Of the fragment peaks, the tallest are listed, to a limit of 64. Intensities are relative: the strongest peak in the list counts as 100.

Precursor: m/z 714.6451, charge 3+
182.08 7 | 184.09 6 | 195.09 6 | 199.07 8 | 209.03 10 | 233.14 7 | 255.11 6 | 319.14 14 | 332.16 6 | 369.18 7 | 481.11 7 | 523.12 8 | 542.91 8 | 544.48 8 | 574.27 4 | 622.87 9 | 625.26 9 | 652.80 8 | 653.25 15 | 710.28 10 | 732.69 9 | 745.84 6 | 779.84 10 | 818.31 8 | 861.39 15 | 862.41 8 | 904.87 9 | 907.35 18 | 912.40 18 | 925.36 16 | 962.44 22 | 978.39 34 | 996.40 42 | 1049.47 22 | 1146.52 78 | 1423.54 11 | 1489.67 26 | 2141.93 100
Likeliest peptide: (pyro)-QSESTHGQSAPSTGGRQGSHY [firm]
Mods: cyclisation to pyroglutamate on the N-terminus | Theoretical neutral mass: 2140.9158 Da | Matched intensity: 76% | Backbone bonds with an ion: 11 of 20 | Species: Homo sapiens | Observed mass: 2140.913 Da
Fragment ions:
182.08 y1
195.09 HG internal
199.07 b2
319.14 y2
625.26 a6
652.80 y13²⁺
653.25 b6
710.28 b7
861.39 y8
907.35 b9-H2O
912.40 b19²⁺
925.36 b9
962.44 y9
978.39 b10-H2O
996.40 b10
1049.47 y10
1146.52 y11
1489.67 y15
2141.93 precursor

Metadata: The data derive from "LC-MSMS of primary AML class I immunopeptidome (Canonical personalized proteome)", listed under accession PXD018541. This one is from Homo sapiens. Conditions of this sample: material: leukemic blasts; clinical group: acute myeloid leukemia; extract: MHC class I peptides. Digestion protocol: none (no protease). The experiment used Q Exactive HF as its mass spectrometer.